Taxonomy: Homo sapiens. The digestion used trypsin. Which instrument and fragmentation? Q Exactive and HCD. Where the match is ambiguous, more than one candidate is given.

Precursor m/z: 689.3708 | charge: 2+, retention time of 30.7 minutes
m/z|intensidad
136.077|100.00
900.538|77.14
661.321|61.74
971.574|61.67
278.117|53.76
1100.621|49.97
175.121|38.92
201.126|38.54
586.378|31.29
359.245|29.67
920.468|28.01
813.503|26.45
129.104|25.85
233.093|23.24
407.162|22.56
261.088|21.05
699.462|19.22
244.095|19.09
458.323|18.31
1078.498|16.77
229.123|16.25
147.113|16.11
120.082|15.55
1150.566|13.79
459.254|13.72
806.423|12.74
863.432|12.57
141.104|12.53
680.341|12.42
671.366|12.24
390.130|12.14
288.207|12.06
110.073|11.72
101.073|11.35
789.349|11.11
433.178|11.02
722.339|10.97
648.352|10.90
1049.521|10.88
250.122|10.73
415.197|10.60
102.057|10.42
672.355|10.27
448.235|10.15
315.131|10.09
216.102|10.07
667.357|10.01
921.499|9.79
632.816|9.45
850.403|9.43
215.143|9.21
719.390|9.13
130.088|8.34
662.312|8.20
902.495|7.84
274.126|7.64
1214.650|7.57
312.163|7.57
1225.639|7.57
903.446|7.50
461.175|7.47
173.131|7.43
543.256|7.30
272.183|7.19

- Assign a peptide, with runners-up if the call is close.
  YNEASNLQVAIR (99%)

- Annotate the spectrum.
  175.121 is y(1); 288.207 is y(2); 359.245 is y(3); 586.378 is y(5); 699.462 is y(6); 813.503 is y(7); 900.538 is y(8); 971.574 is y(9); 1100.621 is y(10); 278.117 is b(2); 407.162 is b(3); 261.088 is b(2)-NH3; 461.175 is b(4)-NH3; 250.122 is a(2); 216.102 is int(NE-CO); 244.095 is int(NE); 101.073 is immonium Q; 102.057 is immonium E; 136.077 is immonium Y

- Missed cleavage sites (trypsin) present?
  No site was missed.

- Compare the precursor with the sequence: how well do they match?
  The calculated m/z comes out at 689.3597, for an error of +16.1 ppm.

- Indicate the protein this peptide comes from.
  NADH dehydrogenase [ubiquinone] flavoprotein 1, mitochondrial (NDUFV1, P49821), residues 163 to 174.

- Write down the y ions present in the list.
  y1, y2, y3, y5, y6, y7, y8, y9 and y10.